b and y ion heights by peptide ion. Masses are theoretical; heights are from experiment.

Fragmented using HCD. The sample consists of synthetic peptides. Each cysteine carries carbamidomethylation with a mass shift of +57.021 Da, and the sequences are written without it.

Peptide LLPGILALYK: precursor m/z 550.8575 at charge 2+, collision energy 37
BEGIN PEAKS
777.487 (rel. 1.000) "y7"
437.773 (rel. 0.980) "y8(2+)"
874.540 (rel. 0.600) "y8"
310.176 (rel. 0.520) "y2"
607.381 (rel. 0.490) "y5"
494.297 (rel. 0.420) "y4"
147.113 (rel. 0.320) "y1"
381.250 (rel. 0.320) "b4"
423.260 (rel. 0.260) "y3"
720.465 (rel. 0.260) "y6"
227.175 (rel. 0.240) "b2"
END PEAKS

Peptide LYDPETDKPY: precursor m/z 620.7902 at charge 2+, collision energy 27
BEGIN PEAKS
849.399 (rel. 1.000) "y7"
425.203 (rel. 0.540) "y7(2+)"
964.426 (rel. 0.530) "y8"
392.182 (rel. 0.440) "b3"
277.155 (rel. 0.320) "b2"
279.134 (rel. 0.240) "y2"
482.717 (rel. 0.190) "y8(2+)"
623.304 (rel. 0.160) "y5"
1127.489 (rel. 0.110) "y9"
752.346 (rel. 0.090) "y6"
182.081 (rel. 0.080) "y1"
407.229 (rel. 0.080) "y3"
522.256 (rel. 0.070) "y4"
834.352 (rel. 0.020) "b7"
1059.499 (rel. 0.020) "b9"
564.248 (rel. 0.010) "y9(2+)"
618.277 (rel. 0.010) "b5"
962.447 (rel. 0.010) "b8"
END PEAKS

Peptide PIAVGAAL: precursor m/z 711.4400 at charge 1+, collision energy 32
BEGIN PEAKS
282.181 (rel. 1.000) "b3"
211.144 (rel. 0.320) "b2"
381.250 (rel. 0.250) "b4"
509.308 (rel. 0.250) "b6"
438.271 (rel. 0.160) "b5"
580.345 (rel. 0.150) "b7"
430.266 (rel. 0.080) "y5"
203.139 (rel. 0.060) "y2"
501.303 (rel. 0.040) "y6"
331.198 (rel. 0.030) "y4"
274.176 (rel. 0.010) "y3"
END PEAKS

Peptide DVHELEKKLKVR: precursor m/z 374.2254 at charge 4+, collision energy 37
BEGIN PEAKS
515.366 (rel. 1.000) "y4"
175.119 (rel. 0.680) "y1"
402.282 (rel. 0.660) "y3"
643.461 (rel. 0.450) "y5"
274.187 (rel. 0.420) "y2"
427.266 (rel. 0.210) "y10(3+)"
352.162 (rel. 0.170) "b3"
322.234 (rel. 0.120) "y5(2+)"
386.282 (rel. 0.120) "y6(2+)"
481.204 (rel. 0.090) "b4"
571.866 (rel. 0.090) "y9(2+)"
771.556 (rel. 0.090) "y6"
258.187 (rel. 0.050) "y4(2+)"
507.345 (rel. 0.050) "y8(2+)"
900.599 (rel. 0.050) "y7"
450.803 (rel. 0.040) "y7(2+)"
215.103 (rel. 0.030) "b2"
END PEAKS

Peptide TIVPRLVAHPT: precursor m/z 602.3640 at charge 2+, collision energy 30
BEGIN PEAKS
217.118 (rel. 1.000) "y2"
987.610 (rel. 0.820) "b9"
850.551 (rel. 0.240) "b8"
494.309 (rel. 0.190) "b9(2+)"
215.139 (rel. 0.170) "b2"
551.840 (rel. 0.110) "y10(2+)"
890.521 (rel. 0.100) "y8"
120.066 (rel. 0.050) "y1"
495.298 (rel. 0.050) "y9(2+)"
354.177 (rel. 0.040) "y3"
445.764 (rel. 0.040) "y8(2+)"
542.835 (rel. 0.040) "b10(2+)"
989.589 (rel. 0.040) "y9"
314.207 (rel. 0.030) "b3"
779.514 (rel. 0.020) "b7"
END PEAKS

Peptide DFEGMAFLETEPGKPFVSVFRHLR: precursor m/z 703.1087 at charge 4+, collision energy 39
BEGIN PEAKS
770.449 (rel. 1.000) "y13(2+)"
885.494 (rel. 0.290) "y15(2+)"
629.364 (rel. 0.280) "y10(2+)"
263.103 (rel. 0.240) "b2"
175.119 (rel. 0.220) "y1"
950.015 (rel. 0.220) "y16(2+)"
1006.557 (rel. 0.150) "y17(2+)"
834.970 (rel. 0.110) "y14(2+)"
721.923 (rel. 0.090) "y12(2+)"
425.262 (rel. 0.070) "y3"
513.968 (rel. 0.060) "y13(3+)"
1080.092 (rel. 0.060) "y18(2+)"
1257.721 (rel. 0.060) "y10"
449.167 (rel. 0.050) "b4"
693.412 (rel. 0.050) "y11(2+)"
1115.610 (rel. 0.050) "y19(2+)"
392.145 (rel. 0.040) "b3"
288.203 (rel. 0.030) "y2"
914.532 (rel. 0.030) "y7"
671.374 (rel. 0.020) "y17(3+)"
580.838 (rel. 0.010) "y9(2+)"
728.431 (rel. 0.010) "y5"
END PEAKS

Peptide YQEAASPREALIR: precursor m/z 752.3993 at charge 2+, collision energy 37
BEGIN PEAKS
175.119 (rel. 1.000) "y1"
292.129 (rel. 0.700) "b2"
542.317 (rel. 0.530) "y10(2+)"
421.172 (rel. 0.280) "b3"
472.324 (rel. 0.250) "y4"
427.764 (rel. 0.180) "y7(2+)"
1216.596 (rel. 0.180) "b11"
1329.680 (rel. 0.170) "b12"
670.868 (rel. 0.150) "y12(2+)"
601.367 (rel. 0.110) "y5"
471.280 (rel. 0.100) "y8(2+)"
492.209 (rel. 0.100) "b4"
288.203 (rel. 0.080) "y2"
606.838 (rel. 0.080) "y11(2+)"
506.799 (rel. 0.070) "y9(2+)"
1032.474 (rel. 0.070) "b9"
854.521 (rel. 0.060) "y7"
1212.670 (rel. 0.060) "y11"
903.432 (rel. 0.050) "b8"
1103.512 (rel. 0.050) "b10"
941.553 (rel. 0.030) "y8"
1083.627 (rel. 0.030) "y10"
563.246 (rel. 0.020) "b5"
1012.590 (rel. 0.020) "y9"
END PEAKS

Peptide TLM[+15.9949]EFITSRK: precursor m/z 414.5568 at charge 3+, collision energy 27
BEGIN PEAKS
491.294 (rel. 1.000) "y4"
514.266 (rel. 0.850) "y8(2+)"
604.378 (rel. 0.240) "y5"
570.808 (rel. 0.230) "y9(2+)"
751.446 (rel. 0.210) "y6"
215.139 (rel. 0.160) "b2"
440.748 (rel. 0.150) "y7(2+)"
390.246 (rel. 0.120) "y3"
880.489 (rel. 0.100) "y7"
491.217 (rel. 0.080) "b4"
638.285 (rel. 0.080) "b5"
147.113 (rel. 0.070) "y1"
246.150 (rel. 0.070) "y4(2+)"
376.227 (rel. 0.070) "y6(2+)"
302.692 (rel. 0.030) "y5(2+)"
362.174 (rel. 0.030) "b3"
END PEAKS

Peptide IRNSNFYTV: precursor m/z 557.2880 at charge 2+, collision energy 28
BEGIN PEAKS
732.379 (rel. 1.000) "b6"
895.442 (rel. 0.940) "b7"
219.134 (rel. 0.730) "y2"
585.310 (rel. 0.280) "b5"
498.749 (rel. 0.260) "b8(2+)"
996.490 (rel. 0.200) "b8"
118.086 (rel. 0.140) "y1"
366.693 (rel. 0.090) "b6(2+)"
382.197 (rel. 0.040) "y3"
270.192 (rel. 0.030) "b2"
293.159 (rel. 0.030) "b5(2+)"
448.225 (rel. 0.020) "b7(2+)"
471.267 (rel. 0.020) "b4"
384.235 (rel. 0.010) "b3"
END PEAKS

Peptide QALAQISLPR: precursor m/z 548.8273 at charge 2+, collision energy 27
BEGIN PEAKS
472.288 (rel. 1.000) "y4"
585.372 (rel. 0.915) "y5"
784.468 (rel. 0.745) "y7"
713.430 (rel. 0.660) "y6"
897.552 (rel. 0.596) "y8"
200.103 (rel. 0.553) "b2"
272.172 (rel. 0.489) "y2"
313.187 (rel. 0.489) "b3"
384.224 (rel. 0.255) "b4"
385.256 (rel. 0.192) "y3"
357.219 (rel. 0.085) "y6(2+)"
968.589 (rel. 0.085) "y9"
392.737 (rel. 0.064) "y7(2+)"
512.283 (rel. 0.064) "b5"
175.119 (rel. 0.043) "y1"
449.279 (rel. 0.043) "y8(2+)"
625.367 (rel. 0.021) "b6"
END PEAKS